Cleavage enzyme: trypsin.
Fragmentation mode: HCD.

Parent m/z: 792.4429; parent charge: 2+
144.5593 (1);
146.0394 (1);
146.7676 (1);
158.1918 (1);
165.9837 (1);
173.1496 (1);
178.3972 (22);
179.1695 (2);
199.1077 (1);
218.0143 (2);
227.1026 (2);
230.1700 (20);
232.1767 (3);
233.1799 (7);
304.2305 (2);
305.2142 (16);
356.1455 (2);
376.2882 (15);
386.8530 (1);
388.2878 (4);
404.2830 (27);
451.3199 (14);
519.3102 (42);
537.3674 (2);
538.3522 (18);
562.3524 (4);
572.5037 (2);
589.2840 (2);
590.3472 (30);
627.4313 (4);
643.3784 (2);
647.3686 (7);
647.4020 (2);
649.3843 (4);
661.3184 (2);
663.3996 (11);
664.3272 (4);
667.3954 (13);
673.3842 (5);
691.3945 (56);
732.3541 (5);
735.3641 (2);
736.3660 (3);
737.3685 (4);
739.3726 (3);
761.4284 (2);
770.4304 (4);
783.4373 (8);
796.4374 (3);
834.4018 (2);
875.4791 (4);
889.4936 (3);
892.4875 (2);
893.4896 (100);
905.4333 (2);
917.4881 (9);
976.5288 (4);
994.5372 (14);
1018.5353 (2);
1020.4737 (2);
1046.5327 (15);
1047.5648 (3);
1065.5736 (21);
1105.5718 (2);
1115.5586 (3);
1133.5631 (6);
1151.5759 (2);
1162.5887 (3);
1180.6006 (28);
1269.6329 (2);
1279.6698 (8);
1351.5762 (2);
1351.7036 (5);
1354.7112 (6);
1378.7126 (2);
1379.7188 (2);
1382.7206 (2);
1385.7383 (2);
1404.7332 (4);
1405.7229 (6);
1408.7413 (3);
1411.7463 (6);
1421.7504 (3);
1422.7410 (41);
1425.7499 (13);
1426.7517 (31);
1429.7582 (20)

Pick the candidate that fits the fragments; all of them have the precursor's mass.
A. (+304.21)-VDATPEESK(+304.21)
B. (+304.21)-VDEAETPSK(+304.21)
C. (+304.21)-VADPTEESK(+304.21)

Final answer: A, (+304.21)-VDATPEESK(+304.21). Matched b and y ions per candidate: 15 for A, 8 for B and 11 for C.

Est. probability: 0.99
Peak labels: y1 (451.3199); y2 (538.3522); y3 (667.3954); y4 (796.4374); y5 (893.4896); y6 (994.5372); y7 (1065.5736); y8 (1180.6006); b1 (404.2830); b2 (519.3102); b3 (590.3472); b4 (691.3945); b6 (917.4881); b7 (1046.5327); b8 (1133.5631); y3-H2O (649.3843); y5-H2O (875.4791); y6-H2O (976.5288); y7-H2O (1047.5648); y8-H2O (1162.5887); b4-H2O (673.3842); b5-H2O (770.4304); b8-H2O (1115.5586); a1 (376.2882); a3 (562.3524); a4 (663.3996); a6 (889.4936); a7 (1018.5353); a8 (1105.5718); parent-H2O++ (783.4373); internal TP (199.1077); internal PE (227.1026); internal PEE (356.1455); cleaved tag (305.2142)